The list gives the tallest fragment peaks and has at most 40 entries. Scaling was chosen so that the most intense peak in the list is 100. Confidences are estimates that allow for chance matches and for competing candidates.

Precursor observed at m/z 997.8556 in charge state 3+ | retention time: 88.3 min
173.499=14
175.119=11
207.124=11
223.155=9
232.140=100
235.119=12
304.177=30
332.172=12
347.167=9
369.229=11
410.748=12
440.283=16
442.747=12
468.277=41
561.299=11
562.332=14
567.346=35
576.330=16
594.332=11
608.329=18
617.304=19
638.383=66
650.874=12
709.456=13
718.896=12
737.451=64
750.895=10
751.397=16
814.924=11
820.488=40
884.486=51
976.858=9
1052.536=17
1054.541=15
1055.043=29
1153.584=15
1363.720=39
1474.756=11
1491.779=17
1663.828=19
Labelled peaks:
  175.119 y1
  207.124 PH-CO internal
  232.140 y2
  235.119 PH internal
  332.172 PPH internal
  347.167 y3
  440.283 a1
  468.277 b1
  561.299 y5
  567.346 b2
  608.329 b8^2+
  617.304 PPHIGD internal
  638.383 b3
  709.456 a4
  737.451 b4
  750.895 b11^2+
  751.397 b11^2+ iso1
  814.924 b12^2+
  820.488 b5-CH4SO
  884.486 b5
  1052.536 y10
  1054.541 y20^2+
  1055.043 y20^2+ iso1
  1153.584 y11
  1363.720 y13
  1474.756 y14-NH3
  1491.779 y14
  1663.828 y16
Putative peptide: [+304.2071]-YVAVM[+15.9949]PPHIGDQPLTGAYTVTLDGR (secure)
Mods: a TMTpro tag on the N-terminus and oxidation on M5 | Theoretical neutral mass: 2990.5496 Da | Precursor mass error: -1.6 ppm | Matched intensity: 82% | Bonds covered: 15 of 24 | Precursor neutral mass: 2990.545 Da | Stretches of unproven order: P6-H8, G10-D11, P13-L14, G16-V20, T21-L22

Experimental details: Sampled organism(s): Rattus norvegicus. Sample details: material: whole brain. The sample was digested using trypsin. Run on Orbitrap Fusion, fragmented with HCD.